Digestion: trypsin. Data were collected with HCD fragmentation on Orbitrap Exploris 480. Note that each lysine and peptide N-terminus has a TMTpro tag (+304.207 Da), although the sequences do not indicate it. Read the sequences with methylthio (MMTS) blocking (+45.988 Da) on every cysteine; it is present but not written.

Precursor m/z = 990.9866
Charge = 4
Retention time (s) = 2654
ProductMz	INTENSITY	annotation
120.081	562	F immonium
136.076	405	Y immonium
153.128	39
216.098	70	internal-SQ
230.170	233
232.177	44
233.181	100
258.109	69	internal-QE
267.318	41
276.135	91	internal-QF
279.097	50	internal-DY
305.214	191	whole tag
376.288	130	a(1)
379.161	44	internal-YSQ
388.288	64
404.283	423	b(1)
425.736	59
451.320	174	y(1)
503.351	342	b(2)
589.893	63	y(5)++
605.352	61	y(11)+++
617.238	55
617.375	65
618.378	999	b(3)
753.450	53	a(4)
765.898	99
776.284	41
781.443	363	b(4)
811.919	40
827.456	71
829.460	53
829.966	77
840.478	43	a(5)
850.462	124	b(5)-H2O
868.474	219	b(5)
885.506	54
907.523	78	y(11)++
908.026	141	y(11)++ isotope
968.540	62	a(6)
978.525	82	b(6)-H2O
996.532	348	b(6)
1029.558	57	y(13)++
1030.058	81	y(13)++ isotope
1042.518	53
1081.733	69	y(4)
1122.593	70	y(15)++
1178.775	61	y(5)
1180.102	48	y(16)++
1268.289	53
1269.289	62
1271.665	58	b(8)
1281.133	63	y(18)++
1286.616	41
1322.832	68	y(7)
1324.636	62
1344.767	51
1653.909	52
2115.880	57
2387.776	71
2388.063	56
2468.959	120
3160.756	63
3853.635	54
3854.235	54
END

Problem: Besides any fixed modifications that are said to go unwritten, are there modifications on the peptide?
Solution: None.

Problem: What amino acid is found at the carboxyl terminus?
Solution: The residue is lysine (K).

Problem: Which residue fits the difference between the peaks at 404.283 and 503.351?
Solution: Taking the difference yields 99.068, in agreement with valine (V), residue mass 99.068.

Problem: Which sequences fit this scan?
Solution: VVDYSQFQESDDADEDYGRDSGPPTKK
Estimated confidence: 99%
Close rivals: n/a

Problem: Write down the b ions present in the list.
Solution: b1, b2, b3, b4, b5, b6 and b8.

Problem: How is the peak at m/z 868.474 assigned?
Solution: Ion: b(5). m/z: 868.474. Corresponds to the first 5 residues (VVDYS), charge 1+.

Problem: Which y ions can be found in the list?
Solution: y1, y4, y5, y7, y11, y13, y15, y16 and y18.

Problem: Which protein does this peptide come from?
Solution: Nuclear ubiquitous casein and cyclin-dependent kinase substrate 1 (NUCKS1, Q9H1E3), residues 10 to 36.